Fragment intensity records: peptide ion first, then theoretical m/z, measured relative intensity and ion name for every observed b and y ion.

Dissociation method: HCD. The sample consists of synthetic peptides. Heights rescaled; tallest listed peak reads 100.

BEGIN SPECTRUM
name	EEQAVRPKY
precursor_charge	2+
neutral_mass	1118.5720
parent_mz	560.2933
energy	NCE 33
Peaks
182.081(17%) [y(1)]
259.092(15%) [b(2)]
310.176(6%) [y(2)]
331.703(8%) [y(5) 2+]
367.221(4%) [y(6) 2+]
387.151(11%) [b(3)]
407.229(23%) [y(3)]
431.251(11%) [y(7) 2+]
458.188(8%) [b(4)]
469.756(9%) [b(8) 2+]
495.772(4%) [y(8) 2+]
557.257(1%) [b(5)]
563.330(64%) [y(4)]
662.398(63%) [y(5)]
713.358(17%) [b(6)]
733.436(100%) [y(6)]
810.410(2%) [b(7)]
861.494(71%) [y(7)]
938.505(7%) [b(8)]
990.537(4%) [y(8)]
END SPECTRUM

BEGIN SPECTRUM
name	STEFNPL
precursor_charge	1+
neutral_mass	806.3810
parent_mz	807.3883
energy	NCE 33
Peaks
189.087(11%) [b(2)]
229.155(100%) [y(2)]
318.130(33%) [b(3)]
343.198(18%) [y(3)]
465.198(11%) [b(4)]
579.241(6%) [b(5)]
END SPECTRUM

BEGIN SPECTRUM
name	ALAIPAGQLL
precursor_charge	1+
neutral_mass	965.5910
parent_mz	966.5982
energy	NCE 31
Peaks
185.128(12%) [b(2)]
245.186(4%) [y(2)]
256.166(44%) [b(3)]
369.250(8%) [b(4)]
430.266(2%) [y(4)]
594.361(2%) [b(7)]
598.356(100%) [y(6)]
711.440(8%) [y(7)]
722.420(8%) [b(8)]
835.504(4%) [b(9)]
END SPECTRUM

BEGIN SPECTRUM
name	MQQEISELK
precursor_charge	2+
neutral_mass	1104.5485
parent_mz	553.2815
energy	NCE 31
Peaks
147.113(27%) [y(1)]
260.106(60%) [b(2)]
260.197(36%) [y(2)]
388.165(11%) [b(3)]
389.239(7%) [y(3)]
476.271(44%) [y(4)]
487.761(5%) [y(8) 2+]
517.208(6%) [b(4)]
589.356(31%) [y(5)]
718.398(47%) [y(6)]
846.457(100%) [y(7)]
974.515(21%) [y(8)]
END SPECTRUM

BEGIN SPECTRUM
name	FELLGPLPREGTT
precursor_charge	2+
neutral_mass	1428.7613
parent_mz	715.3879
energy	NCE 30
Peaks
120.066(2%) [y(1)]
277.118(96%) [b(2)]
390.202(56%) [b(3)]
435.738(5%) [y(8) 2+]
464.248(6%) [y(9) 2+]
503.286(3%) [b(4)]
520.790(2%) [y(10) 2+]
560.308(3%) [b(5)]
563.278(1%) [y(5)]
577.332(2%) [y(11) 2+]
660.331(28%) [y(6)]
770.445(1%) [b(7)]
773.415(2%) [y(7)]
870.468(56%) [y(8)]
927.489(100%) [y(9)]
1040.573(26%) [y(10)]
1153.658(10%) [y(11)]
END SPECTRUM

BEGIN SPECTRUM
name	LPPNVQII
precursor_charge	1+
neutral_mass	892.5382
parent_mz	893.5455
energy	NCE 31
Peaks
132.102(3%) [y(1)]
211.144(29%) [b(2)]
308.197(3%) [b(3)]
422.240(9%) [b(4)]
521.308(31%) [b(5)]
649.367(52%) [b(6)]
683.409(10%) [y(6)]
762.451(33%) [b(7)]
780.461(100%) [y(7)]
END SPECTRUM

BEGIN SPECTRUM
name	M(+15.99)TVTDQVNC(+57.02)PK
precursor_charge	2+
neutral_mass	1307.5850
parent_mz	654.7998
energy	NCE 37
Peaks
147.113(14%) [y(1)]
244.166(83%) [y(2)]
249.090(100%) [b(2)]
348.159(32%) [b(3)]
404.196(60%) [y(3)]
449.206(3%) [b(4)]
518.239(71%) [y(4)]
617.308(36%) [y(5)]
692.292(2%) [b(6)]
745.366(37%) [y(6)]
860.393(42%) [y(7)]
961.441(83%) [y(8)]
1060.509(28%) [y(9)]
1161.557(6%) [y(10)]
END SPECTRUM

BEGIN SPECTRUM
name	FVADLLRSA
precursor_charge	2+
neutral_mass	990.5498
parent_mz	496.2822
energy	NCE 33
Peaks
247.144(19%) [b(2)]
318.181(2%) [b(3)]
333.188(3%) [y(3)]
433.208(1%) [b(4)]
446.272(8%) [y(4)]
559.356(24%) [y(5)]
674.383(22%) [y(6)]
745.420(100%) [y(7)]
844.489(9%) [y(8)]
END SPECTRUM

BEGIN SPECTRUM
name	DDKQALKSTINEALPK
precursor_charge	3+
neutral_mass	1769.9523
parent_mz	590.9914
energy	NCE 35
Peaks
147.113(20%) [y(1)]
231.061(4%) [b(2)]
244.166(100%) [y(2)]
357.250(9%) [y(3)]
359.156(5%) [b(3)]
428.287(7%) [y(4)]
443.735(3%) [b(8) 2+]
487.215(9%) [b(4)]
550.819(7%) [y(10) 2+]
557.329(6%) [y(5)]
558.252(11%) [b(5)]
607.822(2%) [b(11) 2+]
642.880(4%) [y(12) 2+]
671.372(27%) [y(6)]
672.344(11%) [b(12) 2+]
706.909(5%) [y(13) 2+]
707.862(4%) [b(13) 2+]
770.956(2%) [y(14) 2+]
784.456(8%) [y(7)]
799.431(3%) [b(7)]
885.504(7%) [y(8)]
972.536(14%) [y(9)]
987.511(1%) [b(9)]
1100.631(3%) [y(10)]
END SPECTRUM

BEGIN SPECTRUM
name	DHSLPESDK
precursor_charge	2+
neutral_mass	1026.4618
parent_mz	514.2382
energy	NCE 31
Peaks
147.113(23%) [y(1)]
253.093(100%) [b(2)]
262.140(12%) [y(2)]
340.125(29%) [b(3)]
349.172(22%) [y(3)]
453.209(14%) [b(4)]
456.725(24%) [y(8) 2+]
575.267(85%) [y(5)]
688.351(31%) [y(6)]
775.383(70%) [y(7)]
881.364(9%) [b(8)]
END SPECTRUM

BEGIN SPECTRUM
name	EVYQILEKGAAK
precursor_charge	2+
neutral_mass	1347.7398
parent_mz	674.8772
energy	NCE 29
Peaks
147.113(41%) [y(1)]
218.150(23%) [y(2)]
229.118(41%) [b(2)]
346.208(20%) [y(4)]
392.182(11%) [b(3)]
474.303(14%) [y(5)]
479.290(9%) [y(9) 2+]
520.240(18%) [b(4)]
560.822(100%) [y(10) 2+]
603.346(32%) [y(6)]
633.324(16%) [b(5)]
716.430(84%) [y(7)]
829.514(70%) [y(8)]
957.573(41%) [y(9)]
1060.567(9%) [b(9)]
1120.636(57%) [y(10)]
1131.604(7%) [b(10)]
END SPECTRUM

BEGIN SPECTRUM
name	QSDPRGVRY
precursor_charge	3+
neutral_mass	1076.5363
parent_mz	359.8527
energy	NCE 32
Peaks
182.081(3%) [y(1)]
216.098(1%) [b(2)]
321.154(2%) [b(6) 2+]
325.690(3%) [y(5) 2+]
331.125(3%) [b(3)]
374.217(100%) [y(6) 2+]
494.272(12%) [y(4)]
END SPECTRUM

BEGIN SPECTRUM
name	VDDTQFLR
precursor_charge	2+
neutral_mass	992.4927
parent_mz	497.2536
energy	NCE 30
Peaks
175.119(17%) [y(1)]
215.103(37%) [b(2)]
288.203(9%) [y(2)]
330.130(11%) [b(3)]
332.692(2%) [y(5) 2+]
431.177(4%) [b(4)]
435.271(26%) [y(3)]
563.330(27%) [y(4)]
664.378(40%) [y(5)]
779.405(98%) [y(6)]
894.432(100%) [y(7)]
END SPECTRUM